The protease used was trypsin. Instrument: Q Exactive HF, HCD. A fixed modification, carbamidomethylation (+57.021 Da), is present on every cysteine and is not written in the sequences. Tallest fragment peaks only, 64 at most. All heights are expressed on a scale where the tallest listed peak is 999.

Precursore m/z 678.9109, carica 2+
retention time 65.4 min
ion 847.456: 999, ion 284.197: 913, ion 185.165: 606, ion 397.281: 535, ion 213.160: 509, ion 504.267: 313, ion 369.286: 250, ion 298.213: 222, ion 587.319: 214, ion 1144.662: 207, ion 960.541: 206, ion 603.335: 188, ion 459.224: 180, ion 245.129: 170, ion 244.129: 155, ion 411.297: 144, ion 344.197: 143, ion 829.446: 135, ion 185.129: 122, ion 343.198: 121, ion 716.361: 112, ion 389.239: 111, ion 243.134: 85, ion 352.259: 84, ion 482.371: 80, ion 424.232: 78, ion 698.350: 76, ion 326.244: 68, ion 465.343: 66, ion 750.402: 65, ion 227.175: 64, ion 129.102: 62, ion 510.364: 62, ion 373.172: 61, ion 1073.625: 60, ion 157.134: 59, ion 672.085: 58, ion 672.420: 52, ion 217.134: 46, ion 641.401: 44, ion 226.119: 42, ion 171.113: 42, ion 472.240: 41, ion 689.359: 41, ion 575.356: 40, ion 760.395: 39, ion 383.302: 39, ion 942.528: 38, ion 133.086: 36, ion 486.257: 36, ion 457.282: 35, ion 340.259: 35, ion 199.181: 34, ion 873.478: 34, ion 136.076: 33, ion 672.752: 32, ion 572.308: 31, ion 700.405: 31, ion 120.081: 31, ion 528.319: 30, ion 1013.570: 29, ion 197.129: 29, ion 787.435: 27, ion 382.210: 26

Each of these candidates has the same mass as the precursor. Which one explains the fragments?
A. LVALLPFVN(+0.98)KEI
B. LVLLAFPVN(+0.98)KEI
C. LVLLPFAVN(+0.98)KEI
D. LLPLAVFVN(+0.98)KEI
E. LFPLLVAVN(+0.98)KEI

Candidate A.

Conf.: firm
Identified fragments:
120.08	imm. F
157.13	int. AL-CO
171.11	int. VA
185.13	int. AL
185.17	a2
199.18	int. LL-CO
213.16	b2
217.13	int. PF-CO
227.18	int. LL
243.13	y2-H2O
244.13	int. N(+0.98)K
245.13	int. PF
284.20	b3
298.21	int. ALL
343.20	int. VN(+0.98)K
344.20	int. PFV
369.29	a4
373.17	int. N(+0.98)KE
389.24	y3
397.28	b4
424.23	y7²⁺
457.28	int. LPFV
459.22	int. PFVN(+0.98)
472.24	int. VN(+0.98)KE
482.37	a5
486.26	y4-H2O
504.27	y4
510.36	b5
587.32	int. PFVN(+0.98)K
603.34	y5
716.36	int. PFVN(+0.98)KE
750.40	y6
829.45	y7-H2O
847.46	y7
942.53	y8-H2O
960.54	y8
1073.63	y9
1144.66	y10